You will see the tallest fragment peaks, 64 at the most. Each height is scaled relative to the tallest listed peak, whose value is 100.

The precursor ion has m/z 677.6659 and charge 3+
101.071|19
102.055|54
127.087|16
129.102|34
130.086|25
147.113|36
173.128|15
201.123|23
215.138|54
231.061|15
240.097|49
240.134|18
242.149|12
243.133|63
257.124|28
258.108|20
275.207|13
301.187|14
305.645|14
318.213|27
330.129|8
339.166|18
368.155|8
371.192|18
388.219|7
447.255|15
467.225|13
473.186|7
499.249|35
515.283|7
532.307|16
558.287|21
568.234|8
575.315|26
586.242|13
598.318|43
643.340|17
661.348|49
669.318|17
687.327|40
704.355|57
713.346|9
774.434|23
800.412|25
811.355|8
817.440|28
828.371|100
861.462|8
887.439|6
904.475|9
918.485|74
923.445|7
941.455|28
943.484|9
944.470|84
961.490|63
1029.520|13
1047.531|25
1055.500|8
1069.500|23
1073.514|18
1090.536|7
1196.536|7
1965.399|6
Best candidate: LEQQVDDLEGSLEQEK[Carbamyl]K
Assignment confidence: 90%
Modified residues: carbamylation on K16
Calculated monoisotopic mass: 2029.9804 Da
Precursor mass error: -2.2 ppm
Bond coverage: 15 of 16
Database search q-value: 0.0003
Neutral mass: 2029.976 Da
Order taken from the database: L1-E2
Annotated peaks: 101.071 (Q immonium), 102.055 (E immonium), 129.102 (y1-H2O), 130.086 (y1-NH3), 147.113 (y1), 173.128 (internal SL-CO), 201.123 (internal SL), 215.138 (a2), 231.061 (internal DD), 240.097 (internal EQ-H2O), 243.133 (b2), 257.124 (internal QQ), 258.108 (internal EQ), 301.187 (y2-NH3), 318.213 (y2), 330.129 (internal VDD), 371.192 (b3), 447.255 (y3), 473.186 (internal DDLE), 499.249 (b4), 558.287 (y4-NH3), 575.315 (y4), 598.318 (b5), 687.327 (y5-NH3), 704.355 (y5), 713.346 (b6), 800.412 (y6-NH3), 817.440 (y6), 828.371 (b7), 887.439 (y7-NH3), 904.475 (y7), 923.445 (b8-H2O), 941.455 (b8), 943.484 (y8-H2O), 944.470 (y8-NH3), 961.490 (y8), 1073.514 (y9-NH3), 1090.536 (y9), 1196.536 (b11-H2O)

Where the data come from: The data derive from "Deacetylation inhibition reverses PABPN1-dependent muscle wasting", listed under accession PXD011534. Taxon: Mus musculus. Proteins were cut into peptides with trypsin. The instrument in this experiment was Q Exactive.